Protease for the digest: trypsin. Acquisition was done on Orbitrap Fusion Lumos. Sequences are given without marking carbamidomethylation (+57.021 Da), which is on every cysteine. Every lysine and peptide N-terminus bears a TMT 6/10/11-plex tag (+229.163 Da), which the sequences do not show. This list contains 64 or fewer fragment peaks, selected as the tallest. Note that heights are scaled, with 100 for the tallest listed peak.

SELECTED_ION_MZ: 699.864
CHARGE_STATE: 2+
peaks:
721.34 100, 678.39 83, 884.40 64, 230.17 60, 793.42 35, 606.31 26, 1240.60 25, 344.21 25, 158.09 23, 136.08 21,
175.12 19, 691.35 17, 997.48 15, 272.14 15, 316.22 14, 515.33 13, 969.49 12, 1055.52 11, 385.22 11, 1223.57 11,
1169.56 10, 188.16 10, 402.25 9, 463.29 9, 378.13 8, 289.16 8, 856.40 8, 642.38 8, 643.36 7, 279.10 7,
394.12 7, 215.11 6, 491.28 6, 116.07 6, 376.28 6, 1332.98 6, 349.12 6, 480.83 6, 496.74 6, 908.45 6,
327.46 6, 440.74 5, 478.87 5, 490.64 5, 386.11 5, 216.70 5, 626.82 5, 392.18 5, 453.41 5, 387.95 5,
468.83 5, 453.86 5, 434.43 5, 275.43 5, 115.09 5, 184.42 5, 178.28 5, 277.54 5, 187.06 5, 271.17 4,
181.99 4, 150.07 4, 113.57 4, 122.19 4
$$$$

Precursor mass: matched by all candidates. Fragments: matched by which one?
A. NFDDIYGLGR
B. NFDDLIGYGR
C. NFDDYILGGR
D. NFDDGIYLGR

Answer: C (NFDDYILGGR). Counting the matched b and y ions gives 11 for A, 9 for B, 14 for C and 9 for D.

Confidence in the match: 99%
Explained peaks:
m/z 721.34: b4
m/z 678.39: y6
m/z 884.40: b5
m/z 230.17: cleaved tag
m/z 793.42: y7
m/z 606.31: b3
m/z 344.21: b1
m/z 158.09: y1-17
m/z 136.08: imm(Y)
m/z 175.12: y1
m/z 691.35: p-17^2
m/z 997.48: b6
m/z 272.14: y3-17
m/z 316.22: a1
m/z 515.33: y5
m/z 969.49: a6
m/z 1055.52: y9
m/z 385.22: y4-17
m/z 402.25: y4
m/z 463.29: a2
m/z 378.13: int FDD
m/z 289.16: y3
m/z 856.40: a5
m/z 279.10: int DY
m/z 394.12: int DDY
m/z 215.11: y2-17
m/z 491.28: b2
m/z 908.45: y8
m/z 392.18: int DYI